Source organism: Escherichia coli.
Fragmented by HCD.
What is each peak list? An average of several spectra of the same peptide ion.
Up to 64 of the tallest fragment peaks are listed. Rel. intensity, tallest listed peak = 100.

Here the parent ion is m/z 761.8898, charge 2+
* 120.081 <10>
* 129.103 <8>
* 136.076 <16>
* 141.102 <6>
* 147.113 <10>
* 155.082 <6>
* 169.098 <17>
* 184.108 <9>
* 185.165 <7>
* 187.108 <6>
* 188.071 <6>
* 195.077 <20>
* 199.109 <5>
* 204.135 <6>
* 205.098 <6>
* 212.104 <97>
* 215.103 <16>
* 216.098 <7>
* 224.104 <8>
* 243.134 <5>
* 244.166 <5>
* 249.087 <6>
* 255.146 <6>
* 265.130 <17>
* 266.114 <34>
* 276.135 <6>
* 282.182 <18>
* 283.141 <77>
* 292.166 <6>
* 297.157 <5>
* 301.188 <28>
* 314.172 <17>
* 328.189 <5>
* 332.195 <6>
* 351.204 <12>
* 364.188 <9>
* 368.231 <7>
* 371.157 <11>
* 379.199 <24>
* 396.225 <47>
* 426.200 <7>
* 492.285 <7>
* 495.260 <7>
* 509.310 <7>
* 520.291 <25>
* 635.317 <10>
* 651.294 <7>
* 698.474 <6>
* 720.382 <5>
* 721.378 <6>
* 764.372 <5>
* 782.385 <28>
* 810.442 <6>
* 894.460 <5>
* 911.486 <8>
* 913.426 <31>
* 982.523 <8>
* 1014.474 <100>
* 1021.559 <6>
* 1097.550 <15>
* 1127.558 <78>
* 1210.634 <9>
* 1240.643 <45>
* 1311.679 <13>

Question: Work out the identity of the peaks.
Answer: 364.188 -> y3, 520.291 -> y4, 635.317 -> y5, 782.385 -> y6, 913.426 -> y7, 1014.474 -> y8, 1127.558 -> y9, 1240.643 -> y10, 1311.679 -> y11, 212.104 -> b2, 283.141 -> b3, 396.225 -> b4, 509.310 -> b5, 764.372 -> y6-H2O, 195.077 -> b2-NH3, 265.130 -> b3-H2O, 266.114 -> b3-NH3, 379.199 -> b4-NH3, 492.285 -> b5-NH3, 184.108 -> a2, 255.146 -> a3, 368.231 -> a4, 141.102 -> PA-CO internal, 169.098 -> PA internal, 199.109 -> PT internal, 282.182 -> PAL internal, 120.081 -> immonium F

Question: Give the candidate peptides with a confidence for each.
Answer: NPALITMFDRPTF
Estimated confidence: very strong
Lower-ranked matches: none close

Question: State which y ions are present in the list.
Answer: y3, y4, y5, y6, y7, y8, y9, y10 and y11.

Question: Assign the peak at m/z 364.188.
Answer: The m/z 364.188 peak is y3, meaning the last 3 residues (PTF), charge 1+.

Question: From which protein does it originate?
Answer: Long-chain fatty acid transport protein (fadL, P10384), residues 58 to 70.